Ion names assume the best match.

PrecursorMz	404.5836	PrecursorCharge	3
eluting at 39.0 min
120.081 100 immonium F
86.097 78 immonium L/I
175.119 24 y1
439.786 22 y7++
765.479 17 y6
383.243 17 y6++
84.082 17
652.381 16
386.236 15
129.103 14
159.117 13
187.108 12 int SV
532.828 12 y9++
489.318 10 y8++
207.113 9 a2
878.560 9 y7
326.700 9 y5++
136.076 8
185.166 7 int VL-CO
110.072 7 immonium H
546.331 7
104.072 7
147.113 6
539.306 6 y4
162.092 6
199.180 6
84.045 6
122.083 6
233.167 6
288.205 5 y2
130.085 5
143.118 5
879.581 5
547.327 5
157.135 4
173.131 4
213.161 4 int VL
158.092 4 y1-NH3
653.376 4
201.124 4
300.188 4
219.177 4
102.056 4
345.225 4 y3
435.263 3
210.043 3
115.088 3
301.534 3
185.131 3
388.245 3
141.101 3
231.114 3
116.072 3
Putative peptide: FSVLLLH(cam)GIR
Probability: 90%
Elemental formula: C57H94N16O13; Share of listed intensity explained: 64%; Backbone bonds with an ion: 9 of 9; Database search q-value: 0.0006; Source protein: Putative protein-lysine deacylase ABHD14B (ABHD14B, Q96IU4); Species: Homo sapiens; Neutral mass: 1210.729 Da

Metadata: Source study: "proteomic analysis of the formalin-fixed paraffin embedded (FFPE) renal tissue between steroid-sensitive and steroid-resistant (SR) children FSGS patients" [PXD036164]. In terms of species, the sample is from Homo sapiens. Sample details: material: kidney biopsy, formalin-fixed paraffin-embedded; clinical group: focal segmental glomerulosclerosis (children). Proteins were cut into peptides with trypsin. Recorded with HCD fragmentation (instrument: Q Exactive HF).